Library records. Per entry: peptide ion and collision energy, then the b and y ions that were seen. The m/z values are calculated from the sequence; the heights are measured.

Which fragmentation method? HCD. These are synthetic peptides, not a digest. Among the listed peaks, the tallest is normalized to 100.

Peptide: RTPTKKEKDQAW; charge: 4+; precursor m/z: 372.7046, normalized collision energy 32
1) 205.097 ... 56.98 y1
2) 258.156 ... 100.00 b2
3) 276.134 ... 8.00 y2
4) 323.866 ... 7.00 b8^3
5) 355.209 ... 5.00 b3
6) 356.727 ... 9.00 b6^2
7) 362.208 ... 25.00 b9^3
8) 404.895 ... 18.01 b10^3
9) 421.248 ... 18.99 b7^2
10) 428.574 ... 18.99 b11^3
11) 456.257 ... 58.98 b4
12) 485.296 ... 24.00 b8^2
13) 542.809 ... 30.00 b9^2
14) 584.352 ... 58.98 b5
15) 606.838 ... 18.01 b10^2
16) 647.315 ... 6.00 y5
17) 712.446 ... 12.00 b6
18) 841.489 ... 7.00 b7

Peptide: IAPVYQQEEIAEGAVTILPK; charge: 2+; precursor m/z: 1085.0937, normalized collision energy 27
1) 147.113 ... 2.00 y1
2) 185.128 ... 3.00 b2
3) 244.166 ... 38.99 y2
4) 282.181 ... 9.00 b3
5) 357.250 ... 28.00 y3
6) 381.250 ... 8.00 b4
7) 470.334 ... 4.00 y4
8) 544.313 ... 9.00 b5
9) 571.381 ... 12.00 y5
10) 670.450 ... 5.00 y6
11) 672.372 ... 9.00 b6
12) 741.487 ... 2.00 y7
13) 798.508 ... 15.00 y8
14) 800.430 ... 7.00 b7
15) 813.441 ... 1.00 y15^2
16) 894.973 ... 4.00 y16^2
17) 927.551 ... 13.00 y9
18) 929.473 ... 5.00 b8
19) 993.033 ... 100.00 y18^2
20) 998.588 ... 31.01 y10
21) 1028.552 ... 7.00 y19^2
22) 1058.515 ... 13.00 b9
23) 1111.672 ... 12.00 y11
24) 1171.599 ... 7.00 b10
25) 1240.715 ... 12.00 y12
26) 1242.636 ... 3.00 b11
27) 1369.757 ... 15.00 y13
28) 1371.679 ... 3.00 b12
29) 1428.701 ... 1.00 b13
30) 1497.816 ... 15.00 y14
31) 1499.738 ... 3.00 b14
32) 1598.806 ... 2.00 b15
33) 1625.875 ... 10.00 y15
34) 1788.938 ... 10.00 y16
35) 1888.006 ... 1.00 y17

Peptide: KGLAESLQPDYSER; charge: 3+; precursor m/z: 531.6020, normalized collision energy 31
1) 175.119 ... 9.00 y1
2) 293.663 ... 2.00 b6^2
3) 299.208 ... 2.00 b3
4) 304.162 ... 3.00 y2
5) 350.205 ... 3.00 b7^2
6) 370.245 ... 3.00 b4
7) 383.672 ... 62.01 y6^2
8) 391.194 ... 11.00 y3
9) 499.287 ... 9.00 b5
10) 554.257 ... 31.01 y4
11) 586.320 ... 42.99 b6
12) 669.284 ... 16.00 y5
13) 699.404 ... 39.99 b7
14) 766.337 ... 100.00 y6
15) 827.462 ... 13.00 b8
16) 894.395 ... 2.00 y7

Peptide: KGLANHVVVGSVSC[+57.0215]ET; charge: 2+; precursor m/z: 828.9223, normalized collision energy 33
1) 120.066 ... 16.31 y1
2) 186.124 ... 5.44 b2
3) 249.108 ... 17.40 y2
4) 299.208 ... 4.35 b3
5) 370.245 ... 8.70 b4
6) 409.139 ... 46.73 y3
7) 410.245 ... 66.31 b8^2
8) 459.780 ... 35.86 b9^2
9) 484.288 ... 9.78 b5
10) 488.290 ... 30.44 b10^2
11) 496.171 ... 19.57 y4
12) 531.806 ... 61.96 b11^2
13) 581.341 ... 14.14 b12^2
14) 595.239 ... 4.35 y5
15) 621.347 ... 51.07 b6
16) 624.857 ... 23.91 b13^2
17) 704.872 ... 7.61 b14^2
18) 720.415 ... 97.80 b7
19) 739.293 ... 7.61 y7
20) 769.393 ... 7.61 b15^2
21) 819.484 ... 100.00 b8
22) 838.361 ... 6.52 y8
23) 918.552 ... 81.54 b9
24) 975.573 ... 19.57 b10
25) 1062.605 ... 39.14 b11
26) 1161.674 ... 29.35 b12
27) 1248.706 ... 18.48 b13

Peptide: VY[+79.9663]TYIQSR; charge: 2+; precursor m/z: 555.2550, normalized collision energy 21
1) 175.119 ... 4.00 y1
2) 262.151 ... 16.00 y2
3) 343.105 ... 81.01 b2
4) 390.210 ... 41.99 y3
5) 444.153 ... 25.00 b3
6) 503.294 ... 29.00 y4
7) 607.216 ... 20.00 b4
8) 666.357 ... 31.01 y5
9) 720.300 ... 14.00 b5
10) 767.405 ... 100.00 y6
11) 848.359 ... 6.00 b6
12) 935.391 ... 1.00 b7
13) 1010.434 ... 30.00 y7